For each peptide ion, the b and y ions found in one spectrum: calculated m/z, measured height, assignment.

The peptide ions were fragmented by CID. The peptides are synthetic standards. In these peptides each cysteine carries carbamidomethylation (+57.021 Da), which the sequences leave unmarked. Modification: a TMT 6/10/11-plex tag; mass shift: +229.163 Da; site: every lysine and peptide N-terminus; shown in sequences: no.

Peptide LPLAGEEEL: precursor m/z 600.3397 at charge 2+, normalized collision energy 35
261.145  0.16 y2, 343.254  0.63 b1, 390.187  0.26 y3, 440.307  0.05 b2, 519.230  0.16 y4, 553.391  0.74 b3, 576.251  0.32 y5, 624.428  0.68 b4, 647.288  0.53 y6, 681.450  0.21 b5
810.492  1.00 b6, 857.425  0.53 y8, 939.535  0.63 b7, 1068.578  0.32 b8

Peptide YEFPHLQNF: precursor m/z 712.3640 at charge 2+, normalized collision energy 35
280.129  0.03 y2, 393.234  0.02 b1, 408.188  0.04 y3, 451.730  0.01 y7(2+), 452.232  0.32 b5(2+), 508.774  0.17 b6(2+), 521.272  0.05 y4, 522.276  0.12 b2, 572.803  0.81 b7(2+), 629.825  1.00 b8(2+)
658.331  0.03 y5, 669.345  0.28 b3, 755.383  0.14 y6, 766.397  0.04 b4, 902.452  0.06 y7, 903.456  0.32 b5, 1016.540  0.30 b6, 1144.599  0.02 b7

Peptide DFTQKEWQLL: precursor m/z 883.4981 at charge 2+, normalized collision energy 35
345.197  0.08 b1, 492.266  0.03 b2, 539.818  0.07 b5(2+), 593.313  0.03 b3, 604.340  0.27 b6(2+), 688.366  0.02 y5, 697.379  0.29 b7(2+), 721.372  0.04 b4, 761.409  1.00 b8(2+), 817.951  0.52 b9(2+)
1045.624  0.04 y6, 1078.630  0.03 b5, 1173.683  0.02 y7, 1207.672  0.05 b6, 1274.731  0.04 y8, 1393.752  0.03 b7, 1421.799  0.06 y9

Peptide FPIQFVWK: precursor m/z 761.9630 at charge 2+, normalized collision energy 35
376.276  0.22 y1, 377.239  0.50 b1, 474.291  0.04 b2, 525.321  0.01 y6(2+), 562.355  0.38 y2, 573.847  0.06 y7(2+), 587.375  0.08 b3, 661.423  0.18 y3, 715.434  0.15 b4, 808.492  0.19 y4
862.502  0.12 b5, 936.550  0.11 y5, 961.571  0.17 b6, 1049.635  0.04 y6, 1146.687  1.00 y7, 1147.650  0.52 b7

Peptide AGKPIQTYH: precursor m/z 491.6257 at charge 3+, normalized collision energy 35
156.077  0.12 y1, 301.207  0.03 b1, 319.140  0.06 y2, 358.229  0.06 b2, 379.695  0.04 y6(2+), 420.188  0.08 y3, 463.315  0.14 b5(2+), 527.345  0.15 b6(2+), 548.246  0.01 y4, 577.869  0.57 b7(2+)
659.400  1.00 b8(2+)

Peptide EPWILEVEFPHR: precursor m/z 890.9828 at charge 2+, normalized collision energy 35
312.178  0.01 y2, 359.213  0.46 b1, 409.231  0.08 y3, 456.266  0.04 b2, 457.230  0.01 y7(2+), 513.772  0.02 y8(2+), 556.299  0.45 y4, 570.314  0.06 y9(2+), 642.345  0.14 b3, 663.354  0.03 y10(2+)
685.342  0.11 y5, 711.880  0.07 y11(2+), 755.429  0.25 b4, 784.410  0.35 y6, 803.927  0.04 b11(2+), 868.513  0.34 b5, 913.453  0.15 y7, 997.556  0.28 b6, 1026.537  0.34 y8, 1096.624  0.14 b7
1139.621  0.15 y9, 1225.667  0.42 b8, 1325.700  0.04 y10, 1372.735  0.15 b9, 1422.753  1.00 y11, 1606.847  0.07 b11

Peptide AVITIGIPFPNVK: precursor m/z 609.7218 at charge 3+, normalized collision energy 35
343.724  0.18 y4(2+), 376.276  0.08 y1, 465.784  1.00 y6(2+), 475.344  0.04 y2, 513.360  0.02 b3, 522.326  0.01 y7(2+), 550.837  0.03 y8(2+), 589.387  0.05 y3, 686.440  0.11 y4, 714.445  0.01 y11(2+)
727.492  0.03 b5, 784.513  0.17 b6, 833.508  0.03 y5, 897.597  0.39 b7, 930.561  0.26 y6, 1141.718  0.05 b9